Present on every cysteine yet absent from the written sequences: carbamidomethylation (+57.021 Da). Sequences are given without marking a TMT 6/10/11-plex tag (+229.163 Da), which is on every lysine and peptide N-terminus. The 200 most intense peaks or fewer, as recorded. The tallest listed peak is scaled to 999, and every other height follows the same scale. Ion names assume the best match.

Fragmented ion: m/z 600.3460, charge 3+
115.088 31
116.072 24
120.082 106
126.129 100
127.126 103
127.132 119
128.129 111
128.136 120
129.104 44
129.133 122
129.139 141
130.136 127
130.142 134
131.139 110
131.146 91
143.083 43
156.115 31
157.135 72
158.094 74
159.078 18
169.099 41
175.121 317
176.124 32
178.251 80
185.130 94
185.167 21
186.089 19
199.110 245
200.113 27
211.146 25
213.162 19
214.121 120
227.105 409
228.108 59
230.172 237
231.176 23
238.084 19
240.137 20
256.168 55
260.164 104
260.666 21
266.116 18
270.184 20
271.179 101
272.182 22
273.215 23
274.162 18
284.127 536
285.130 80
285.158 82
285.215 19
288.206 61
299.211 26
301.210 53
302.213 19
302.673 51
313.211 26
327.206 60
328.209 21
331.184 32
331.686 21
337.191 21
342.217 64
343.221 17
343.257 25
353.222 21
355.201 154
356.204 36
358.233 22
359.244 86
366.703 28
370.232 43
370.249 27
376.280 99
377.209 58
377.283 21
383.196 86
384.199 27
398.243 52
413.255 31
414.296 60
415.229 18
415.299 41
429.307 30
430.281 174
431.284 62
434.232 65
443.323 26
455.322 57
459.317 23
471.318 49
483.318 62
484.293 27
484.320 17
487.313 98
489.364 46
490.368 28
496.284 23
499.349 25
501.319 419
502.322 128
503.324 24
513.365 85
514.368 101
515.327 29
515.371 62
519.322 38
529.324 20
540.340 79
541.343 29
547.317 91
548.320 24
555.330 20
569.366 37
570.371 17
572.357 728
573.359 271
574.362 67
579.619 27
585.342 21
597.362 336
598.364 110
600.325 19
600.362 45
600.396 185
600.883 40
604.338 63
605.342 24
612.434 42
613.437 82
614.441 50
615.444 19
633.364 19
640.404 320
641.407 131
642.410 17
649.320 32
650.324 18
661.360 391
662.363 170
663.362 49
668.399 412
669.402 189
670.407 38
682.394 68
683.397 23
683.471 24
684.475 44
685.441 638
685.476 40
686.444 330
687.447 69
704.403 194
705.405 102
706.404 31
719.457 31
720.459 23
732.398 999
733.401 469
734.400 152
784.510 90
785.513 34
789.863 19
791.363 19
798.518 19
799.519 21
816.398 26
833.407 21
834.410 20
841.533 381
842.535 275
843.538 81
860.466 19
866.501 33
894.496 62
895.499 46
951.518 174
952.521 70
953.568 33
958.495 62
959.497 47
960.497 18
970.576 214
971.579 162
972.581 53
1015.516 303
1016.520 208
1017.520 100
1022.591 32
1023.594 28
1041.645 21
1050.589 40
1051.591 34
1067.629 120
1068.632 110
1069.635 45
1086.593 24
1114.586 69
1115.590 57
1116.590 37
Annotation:
internal-AA-CO: 115.09
reporter ion: 126.13
reporter ion: 127.13
reporter ion: 127.13
reporter ion: 128.13
reporter ion: 128.14
reporter ion: 129.13
reporter ion: 129.14
reporter ion: 130.14
reporter ion: 130.14
reporter ion: 131.14
reporter ion: 131.15
internal-AA: 143.08
internal-LA-CO: 157.14
y(1)-NH3: 158.09
internal-AP: 169.10
y(1): 175.12
y(1) iso1: 176.12
internal-LA: 185.13
internal-VL-CO: 185.17
internal-GGA: 186.09
internal-PE-CO: 199.11
internal-PE-CO iso1: 200.11
internal-VL: 213.16
internal-AAA: 214.12
internal-PE: 227.11
internal-PE iso1: 228.11
whole tag: 230.17
whole tag iso1: 231.18
internal-LAA: 256.17
internal-PEG-H2O: 266.12
internal-GVL: 270.18
y(2)-NH3: 271.18
y(2)-NH3 iso1: 272.18
internal-PEG: 284.13
internal-PEG iso1: 285.13
internal-GIGG: 285.16
y(2): 288.21
internal-LAAA: 327.21
internal-LAAA iso1: 328.21
y(3)-NH3: 342.22
y(3)-NH3 iso1: 343.22
y(3): 359.24
b(2)-CH4SO: 370.23
b(1): 377.21
internal-PEGV: 383.20
internal-PEGV iso1: 384.20
y(4)-NH3: 413.26
y(4): 430.28
y(4) iso1: 431.28
b(2): 434.23
b(3)-CH4SO: 483.32
y(5)-NH3: 484.29
b(3)-CH4SO iso1: 484.32
internal-PEGVL: 496.28
y(5): 501.32
y(5) iso1: 502.32
y(5) iso2: 503.32
a(3): 519.32
b(4)-CH4SO: 540.34
b(4)-CH4SO iso1: 541.34
b(3): 547.32
b(3) iso1: 548.32
y(6)-NH3: 555.33
y(6): 572.36
y(6) iso1: 573.36
y(6) iso2: 574.36
b(5)-CH4SO: 597.36
b(5)-CH4SO iso1: 598.36
b(4): 604.34
b(4) iso1: 605.34
a(5): 633.36
b(5): 661.36
b(5) iso1: 662.36
b(5) iso2: 663.36
b(6)-CH4SO: 668.40
b(6)-CH4SO iso1: 669.40
b(6)-CH4SO iso2: 670.41
y(7): 685.44
y(7) iso1: 686.44
y(7) iso2: 687.45
a(6): 704.40
a(6) iso1: 705.41
a(6) iso2: 706.40
b(6): 732.40
b(6) iso1: 733.40
b(6) iso2: 734.40
y(8): 784.51
y(8) iso1: 785.51
y(9): 841.53
y(9) iso1: 842.54
y(9) iso2: 843.54
b(8)-CH4SO: 894.50
b(8)-CH4SO iso1: 895.50
b(9)-CH4SO: 951.52
b(9)-CH4SO iso1: 952.52
b(8): 958.50
b(8) iso1: 959.50
b(8) iso2: 960.50
y(10): 970.58
y(10) iso1: 971.58
y(10) iso2: 972.58
b(9): 1015.52
b(9) iso1: 1016.52
b(9) iso2: 1017.52
b(10)-CH4SO: 1050.59
b(10)-CH4SO iso1: 1051.59
y(11): 1067.63
y(11) iso1: 1068.63
y(11) iso2: 1069.64
a(10): 1086.59
b(10): 1114.59
b(10) iso1: 1115.59
b(10) iso2: 1116.59
Call: M(+15.99)GIGGAPEGVLAAAALR [very strong, 99%]
Modified residues: oxidation on M1
Formula: C75[13C]4H136N21[15N]O23S
Calculated monoisotopic mass: 1797.9974 Da
Share of listed intensity explained: 80%
Backbone bonds with an ion: 16 of 16
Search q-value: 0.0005
From protein: Fructose-1,6-bisphosphatase (Dhaf_4837, B8FZ80)
Taxon: Desulfitobacterium hafniense
Precursor neutral mass: 1798.016 Da

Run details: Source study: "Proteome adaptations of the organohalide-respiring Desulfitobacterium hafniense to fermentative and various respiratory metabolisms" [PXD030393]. The sample is from Desulfitobacterium hafniense DCB-2. Protein digestion was performed with trypsin. Tandem mass spectra were obtained on Orbitrap Fusion Lumos by means of HCD fragmentation.